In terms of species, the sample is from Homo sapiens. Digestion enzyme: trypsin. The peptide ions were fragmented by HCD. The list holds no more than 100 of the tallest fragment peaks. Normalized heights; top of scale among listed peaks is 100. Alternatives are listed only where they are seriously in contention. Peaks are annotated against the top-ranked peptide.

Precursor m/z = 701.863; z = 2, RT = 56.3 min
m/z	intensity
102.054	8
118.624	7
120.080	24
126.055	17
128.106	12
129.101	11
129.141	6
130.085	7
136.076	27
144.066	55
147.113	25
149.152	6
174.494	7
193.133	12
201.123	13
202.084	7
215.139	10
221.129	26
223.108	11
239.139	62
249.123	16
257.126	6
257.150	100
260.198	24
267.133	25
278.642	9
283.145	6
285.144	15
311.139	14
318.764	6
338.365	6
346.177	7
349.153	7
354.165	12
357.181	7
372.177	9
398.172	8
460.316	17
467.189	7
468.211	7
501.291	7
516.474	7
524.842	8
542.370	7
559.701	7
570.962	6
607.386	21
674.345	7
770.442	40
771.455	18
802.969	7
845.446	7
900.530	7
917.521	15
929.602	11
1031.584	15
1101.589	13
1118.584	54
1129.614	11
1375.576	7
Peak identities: 147.113 = y1 +K, 260.198 = y2 +I, 460.316 = y4 +SI, 607.386 = y5 +F, 770.442 = y6 +Y, 917.521 = y7 +F, 1118.584 = y9 +SN, 285.144 = b2 +[+42.0106]-EL, 372.177 = b3 +S, 129.101 = y1-H2O, 130.085 = y1-NH3, 267.133 = b2-H2O, 354.165 = b3-H2O, 468.211 = b4-H2O, 144.066 = a1, 257.150 = a2, 201.123 = int(LS), 202.084 = int(SN), 283.145 = int(FY-CO), 311.139 = int(FY), 349.153 = int(SNF), 398.172 = int(YFS), 102.054 = imm E, 120.080 = imm F, 136.076 = imm Y
Assignment: [+42.0106]-ELSNFYFSIIK
Confidence in the match: 99%
Other candidates: none
Molecular formula: C68H99N13O19 | Calculated monoisotopic mass: 1401.7180 Da | Intensity explained: 59% | Cleavages seen: 8 of 10 | Protein: Isoleucine--tRNA ligase, mitochondrial (IARS2, Q9NSE4) | Residues: 793-803 | Organism: Homo sapiens | Measured neutral mass: 1401.711 Da